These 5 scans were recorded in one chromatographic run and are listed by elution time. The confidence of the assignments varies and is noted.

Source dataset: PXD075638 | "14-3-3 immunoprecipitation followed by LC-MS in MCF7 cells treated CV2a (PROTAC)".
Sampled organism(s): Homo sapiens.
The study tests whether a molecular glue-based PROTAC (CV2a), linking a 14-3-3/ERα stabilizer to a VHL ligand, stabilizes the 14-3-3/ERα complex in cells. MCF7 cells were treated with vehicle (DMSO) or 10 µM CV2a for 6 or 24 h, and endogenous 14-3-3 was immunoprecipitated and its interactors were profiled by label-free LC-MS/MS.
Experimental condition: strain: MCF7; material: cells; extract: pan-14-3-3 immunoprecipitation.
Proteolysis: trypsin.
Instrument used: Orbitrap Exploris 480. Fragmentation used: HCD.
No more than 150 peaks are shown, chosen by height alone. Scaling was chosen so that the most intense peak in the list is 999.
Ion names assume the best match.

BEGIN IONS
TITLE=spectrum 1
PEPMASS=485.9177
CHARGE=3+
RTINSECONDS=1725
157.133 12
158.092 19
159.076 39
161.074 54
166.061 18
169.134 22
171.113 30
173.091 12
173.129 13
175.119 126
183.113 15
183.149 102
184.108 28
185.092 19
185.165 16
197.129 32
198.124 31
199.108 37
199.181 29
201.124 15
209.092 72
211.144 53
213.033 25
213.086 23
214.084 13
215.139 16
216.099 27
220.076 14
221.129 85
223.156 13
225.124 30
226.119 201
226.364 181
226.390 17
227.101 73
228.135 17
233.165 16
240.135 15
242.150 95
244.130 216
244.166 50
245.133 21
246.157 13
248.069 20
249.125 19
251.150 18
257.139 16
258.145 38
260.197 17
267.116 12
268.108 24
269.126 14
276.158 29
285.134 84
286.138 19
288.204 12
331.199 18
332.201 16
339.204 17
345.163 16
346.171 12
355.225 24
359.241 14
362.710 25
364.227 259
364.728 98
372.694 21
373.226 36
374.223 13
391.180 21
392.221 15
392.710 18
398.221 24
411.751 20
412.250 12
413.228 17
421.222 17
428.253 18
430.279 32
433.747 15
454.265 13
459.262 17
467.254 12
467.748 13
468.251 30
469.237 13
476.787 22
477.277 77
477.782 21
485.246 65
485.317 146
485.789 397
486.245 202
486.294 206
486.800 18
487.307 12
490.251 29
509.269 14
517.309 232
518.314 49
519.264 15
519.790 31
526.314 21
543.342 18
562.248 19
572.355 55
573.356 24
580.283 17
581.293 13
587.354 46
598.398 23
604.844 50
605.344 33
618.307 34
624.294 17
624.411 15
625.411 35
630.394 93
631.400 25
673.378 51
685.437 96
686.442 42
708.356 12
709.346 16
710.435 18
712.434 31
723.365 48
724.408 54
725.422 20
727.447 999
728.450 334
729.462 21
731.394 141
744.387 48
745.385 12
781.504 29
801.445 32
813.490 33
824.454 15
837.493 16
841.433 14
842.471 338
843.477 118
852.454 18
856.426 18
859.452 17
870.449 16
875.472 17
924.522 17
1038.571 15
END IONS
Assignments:
175.119	y1 +R
246.157	y2 +A
587.354	y5 +LEV
724.408	y6 +H
362.710	y6++
413.228	y7++ +T
1038.571	y10 +AAA
519.790	y10++
158.092	y1-NH3
226.119	b3-CH4SO
First choice: M(ox)AAAGAAATHLEVAR
ID confidence: very low
Probable co-eluting peptide: KDPLSALAR, 2+, precursor 485.79. Ions: b2 244.130, y3 359.241, y4 430.279, b4 454.265, y5 517.309, y6 630.394, b7 725.422, y7 727.447, y8 842.471

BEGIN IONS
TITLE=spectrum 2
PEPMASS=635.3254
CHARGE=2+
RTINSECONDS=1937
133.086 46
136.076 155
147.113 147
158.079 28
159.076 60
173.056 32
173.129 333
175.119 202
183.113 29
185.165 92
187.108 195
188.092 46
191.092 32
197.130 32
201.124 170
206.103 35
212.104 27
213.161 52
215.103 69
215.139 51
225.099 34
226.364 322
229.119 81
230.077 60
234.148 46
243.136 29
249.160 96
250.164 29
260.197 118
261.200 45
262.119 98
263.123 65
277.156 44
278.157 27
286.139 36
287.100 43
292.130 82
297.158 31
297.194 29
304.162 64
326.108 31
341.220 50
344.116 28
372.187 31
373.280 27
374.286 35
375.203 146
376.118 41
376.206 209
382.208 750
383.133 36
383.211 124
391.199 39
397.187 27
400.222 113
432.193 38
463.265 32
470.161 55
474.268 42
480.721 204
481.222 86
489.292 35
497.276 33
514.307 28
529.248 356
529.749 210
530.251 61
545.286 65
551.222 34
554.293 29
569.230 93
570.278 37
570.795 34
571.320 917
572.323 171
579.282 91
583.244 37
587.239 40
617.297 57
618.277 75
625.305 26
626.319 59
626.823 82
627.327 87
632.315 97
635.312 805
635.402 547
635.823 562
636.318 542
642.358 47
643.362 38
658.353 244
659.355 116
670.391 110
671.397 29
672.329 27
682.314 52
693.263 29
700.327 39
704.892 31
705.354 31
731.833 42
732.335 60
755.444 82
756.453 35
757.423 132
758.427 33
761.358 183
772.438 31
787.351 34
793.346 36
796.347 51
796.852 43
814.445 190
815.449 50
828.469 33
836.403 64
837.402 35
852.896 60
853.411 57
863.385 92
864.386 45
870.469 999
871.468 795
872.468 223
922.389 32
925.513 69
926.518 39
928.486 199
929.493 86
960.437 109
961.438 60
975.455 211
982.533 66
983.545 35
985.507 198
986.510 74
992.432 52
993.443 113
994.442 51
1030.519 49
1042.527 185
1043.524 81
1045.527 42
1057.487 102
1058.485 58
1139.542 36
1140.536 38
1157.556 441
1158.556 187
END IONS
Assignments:
175.119	y1 +R
304.162	y2 +E
658.353	y6
925.513	y9 +PGL
463.265	y9++
982.533	y10 +G
159.076	b2 +SA
626.319	p-H2O++
626.823	p-H2O++ M+1
627.327	p-H2O++ M+2
659.355	y6 M+1
926.518	y9 M+1
First choice: SAEGPGLPTGVER
ID confidence: medium

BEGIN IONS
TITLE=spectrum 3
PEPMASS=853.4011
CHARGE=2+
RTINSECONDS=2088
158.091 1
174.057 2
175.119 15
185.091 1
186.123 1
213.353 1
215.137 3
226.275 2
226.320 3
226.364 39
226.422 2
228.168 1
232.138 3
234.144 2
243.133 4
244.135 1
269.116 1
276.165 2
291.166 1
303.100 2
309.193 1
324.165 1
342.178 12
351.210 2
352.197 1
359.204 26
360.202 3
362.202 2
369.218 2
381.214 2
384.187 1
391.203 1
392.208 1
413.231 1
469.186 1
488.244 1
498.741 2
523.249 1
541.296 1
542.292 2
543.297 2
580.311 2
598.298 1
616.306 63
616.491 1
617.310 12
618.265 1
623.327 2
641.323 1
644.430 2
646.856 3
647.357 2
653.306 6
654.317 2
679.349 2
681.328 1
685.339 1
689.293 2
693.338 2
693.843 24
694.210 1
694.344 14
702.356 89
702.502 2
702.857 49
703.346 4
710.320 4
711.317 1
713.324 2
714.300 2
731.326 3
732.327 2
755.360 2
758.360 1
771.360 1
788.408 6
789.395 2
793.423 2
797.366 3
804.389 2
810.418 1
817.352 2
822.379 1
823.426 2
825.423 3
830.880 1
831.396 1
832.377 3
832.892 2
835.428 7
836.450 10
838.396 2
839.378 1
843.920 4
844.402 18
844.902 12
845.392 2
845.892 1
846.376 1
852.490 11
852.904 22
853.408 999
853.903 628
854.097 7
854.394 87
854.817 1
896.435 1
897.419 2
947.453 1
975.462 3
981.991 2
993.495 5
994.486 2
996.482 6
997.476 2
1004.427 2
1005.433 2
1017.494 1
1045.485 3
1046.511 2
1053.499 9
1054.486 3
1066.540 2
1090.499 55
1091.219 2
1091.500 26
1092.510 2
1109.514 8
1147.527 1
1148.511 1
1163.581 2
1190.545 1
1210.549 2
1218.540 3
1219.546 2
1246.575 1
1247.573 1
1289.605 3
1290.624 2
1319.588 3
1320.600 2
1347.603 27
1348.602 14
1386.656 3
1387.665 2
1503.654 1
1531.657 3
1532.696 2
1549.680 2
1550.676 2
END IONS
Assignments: no ion series assigned
First choice: unassigned

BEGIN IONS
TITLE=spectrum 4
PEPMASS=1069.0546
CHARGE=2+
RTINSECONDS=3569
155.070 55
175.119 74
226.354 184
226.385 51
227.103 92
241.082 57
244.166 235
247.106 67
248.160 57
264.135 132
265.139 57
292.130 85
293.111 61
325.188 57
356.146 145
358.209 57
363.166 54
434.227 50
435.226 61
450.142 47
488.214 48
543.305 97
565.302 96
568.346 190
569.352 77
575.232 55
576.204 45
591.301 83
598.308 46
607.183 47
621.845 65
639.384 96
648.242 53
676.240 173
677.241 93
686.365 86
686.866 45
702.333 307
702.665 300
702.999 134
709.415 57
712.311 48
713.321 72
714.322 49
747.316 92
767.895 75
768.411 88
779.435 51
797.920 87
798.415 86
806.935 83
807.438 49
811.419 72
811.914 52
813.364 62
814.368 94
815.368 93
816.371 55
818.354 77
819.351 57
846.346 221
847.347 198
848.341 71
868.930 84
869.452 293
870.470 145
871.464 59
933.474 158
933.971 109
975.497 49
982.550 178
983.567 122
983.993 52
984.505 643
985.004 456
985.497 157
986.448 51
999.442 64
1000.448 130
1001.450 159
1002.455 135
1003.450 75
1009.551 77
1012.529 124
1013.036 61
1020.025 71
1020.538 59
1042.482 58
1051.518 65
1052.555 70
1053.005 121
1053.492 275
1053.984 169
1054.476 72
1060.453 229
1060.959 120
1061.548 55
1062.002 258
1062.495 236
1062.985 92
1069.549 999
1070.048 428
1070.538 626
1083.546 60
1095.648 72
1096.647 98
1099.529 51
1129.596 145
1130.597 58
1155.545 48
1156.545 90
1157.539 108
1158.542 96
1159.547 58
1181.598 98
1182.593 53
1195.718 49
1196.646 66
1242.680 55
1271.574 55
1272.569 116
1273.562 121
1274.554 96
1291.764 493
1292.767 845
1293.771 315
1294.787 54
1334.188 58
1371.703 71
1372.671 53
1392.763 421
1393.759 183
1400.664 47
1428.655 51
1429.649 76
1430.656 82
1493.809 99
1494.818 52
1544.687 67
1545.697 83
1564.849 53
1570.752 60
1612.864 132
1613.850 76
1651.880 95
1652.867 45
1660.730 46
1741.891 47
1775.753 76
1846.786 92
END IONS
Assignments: no ion series assigned
First choice: none found

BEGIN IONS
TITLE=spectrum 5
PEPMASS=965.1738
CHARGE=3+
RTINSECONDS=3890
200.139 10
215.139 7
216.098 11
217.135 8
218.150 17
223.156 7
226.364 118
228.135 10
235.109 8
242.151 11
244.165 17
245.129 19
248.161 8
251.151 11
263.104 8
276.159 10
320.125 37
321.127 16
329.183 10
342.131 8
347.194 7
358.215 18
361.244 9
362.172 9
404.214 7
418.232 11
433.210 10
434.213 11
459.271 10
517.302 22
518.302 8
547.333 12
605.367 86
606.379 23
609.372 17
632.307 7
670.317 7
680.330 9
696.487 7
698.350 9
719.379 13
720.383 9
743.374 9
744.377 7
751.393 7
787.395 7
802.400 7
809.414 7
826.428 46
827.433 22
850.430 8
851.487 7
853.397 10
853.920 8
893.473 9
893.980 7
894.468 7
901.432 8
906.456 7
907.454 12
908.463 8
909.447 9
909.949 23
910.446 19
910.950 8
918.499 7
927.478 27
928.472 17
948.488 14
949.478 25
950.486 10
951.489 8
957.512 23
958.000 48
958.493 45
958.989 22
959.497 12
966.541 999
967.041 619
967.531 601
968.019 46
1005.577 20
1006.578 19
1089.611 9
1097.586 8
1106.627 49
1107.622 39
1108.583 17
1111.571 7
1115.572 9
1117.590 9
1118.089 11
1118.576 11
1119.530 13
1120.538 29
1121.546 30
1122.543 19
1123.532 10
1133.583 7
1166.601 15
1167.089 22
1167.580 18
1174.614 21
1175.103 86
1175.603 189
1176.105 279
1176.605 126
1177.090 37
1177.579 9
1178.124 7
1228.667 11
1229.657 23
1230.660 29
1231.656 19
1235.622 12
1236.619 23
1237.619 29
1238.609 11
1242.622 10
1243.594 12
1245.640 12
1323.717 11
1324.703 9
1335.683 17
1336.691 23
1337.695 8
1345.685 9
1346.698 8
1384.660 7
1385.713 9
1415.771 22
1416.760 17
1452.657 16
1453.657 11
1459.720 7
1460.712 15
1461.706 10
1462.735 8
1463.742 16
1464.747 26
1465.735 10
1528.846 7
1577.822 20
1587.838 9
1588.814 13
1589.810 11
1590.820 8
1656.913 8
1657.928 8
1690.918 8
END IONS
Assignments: no ion series assigned
First choice: no peptide assigned